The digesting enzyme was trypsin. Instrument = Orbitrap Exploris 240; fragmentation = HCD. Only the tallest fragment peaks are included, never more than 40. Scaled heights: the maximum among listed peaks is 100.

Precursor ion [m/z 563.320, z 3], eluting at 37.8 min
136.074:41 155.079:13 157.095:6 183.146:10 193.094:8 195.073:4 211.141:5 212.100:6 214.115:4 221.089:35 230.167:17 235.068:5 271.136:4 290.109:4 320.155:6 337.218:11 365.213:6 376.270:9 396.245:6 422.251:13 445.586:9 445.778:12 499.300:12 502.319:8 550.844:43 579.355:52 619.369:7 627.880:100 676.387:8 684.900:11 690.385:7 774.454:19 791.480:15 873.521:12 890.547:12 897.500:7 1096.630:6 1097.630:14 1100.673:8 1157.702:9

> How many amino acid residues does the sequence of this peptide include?
Residues: 14.

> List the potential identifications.
1. YGVNPGPIVGTTRK[TMT6plex] (confidence 99%)

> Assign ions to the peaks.
136.074	imm. Y
155.079	internal PG
157.095	internal GV
183.146	internal PI-CO
193.094	a2
211.141	internal PI
212.100	internal NP
214.115	internal VN
221.089	b2
230.167	intact tag
271.136	internal GVN
320.155	b3
365.213	internal PGPI
376.270	y1
396.245	y5++
445.778	y6++
502.319	y7++
550.844	y8++
579.355	y9++
619.369	y10-NH3++
627.880	y10++
676.387	y11-NH3++
684.900	y11++
774.454	y5-NH3
791.480	y5
873.521	y6-NH3
890.547	y6
1100.673	y8
1157.702	y9